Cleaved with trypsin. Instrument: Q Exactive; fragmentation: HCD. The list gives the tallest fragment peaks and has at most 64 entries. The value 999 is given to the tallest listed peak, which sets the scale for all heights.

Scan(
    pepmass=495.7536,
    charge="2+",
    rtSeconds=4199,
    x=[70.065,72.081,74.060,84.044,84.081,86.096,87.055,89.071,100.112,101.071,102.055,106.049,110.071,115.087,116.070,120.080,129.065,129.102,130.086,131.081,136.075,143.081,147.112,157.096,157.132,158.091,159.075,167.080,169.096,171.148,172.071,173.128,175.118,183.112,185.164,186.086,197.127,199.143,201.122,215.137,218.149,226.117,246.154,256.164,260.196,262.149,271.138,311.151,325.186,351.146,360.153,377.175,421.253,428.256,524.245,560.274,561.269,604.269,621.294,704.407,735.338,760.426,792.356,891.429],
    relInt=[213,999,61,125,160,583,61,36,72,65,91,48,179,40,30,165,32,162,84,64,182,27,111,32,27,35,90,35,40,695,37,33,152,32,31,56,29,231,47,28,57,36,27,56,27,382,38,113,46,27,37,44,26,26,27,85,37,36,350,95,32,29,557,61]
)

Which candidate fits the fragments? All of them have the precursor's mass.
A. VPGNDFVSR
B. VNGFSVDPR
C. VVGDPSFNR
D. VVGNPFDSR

D
Per candidate, the matched b and y ions number 4 for A, 3 for B, 6 for C and 11 for D.

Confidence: 99%
Marked peaks: {"72.08": "imm(V)", "171.15": "a2", "792.36": "y7", "262.15": "y2", "621.29": "y5", "199.14": "b2", "70.07": "imm(P)", "120.08": "imm(F)", "129.10": "internal-VG-CO", "175.12": "y1", "311.15": "y5++", "891.43": "y8", "87.06": "imm(N)", "256.16": "b3", "377.18": "y3", "271.14": "internal-VGN", "360.15": "y3-NH3", "172.07": "internal-GN", "604.27": "y5-NH3", "158.09": "y1-NH3", "735.34": "y6", "157.10": "internal-VG", "524.25": "y4"}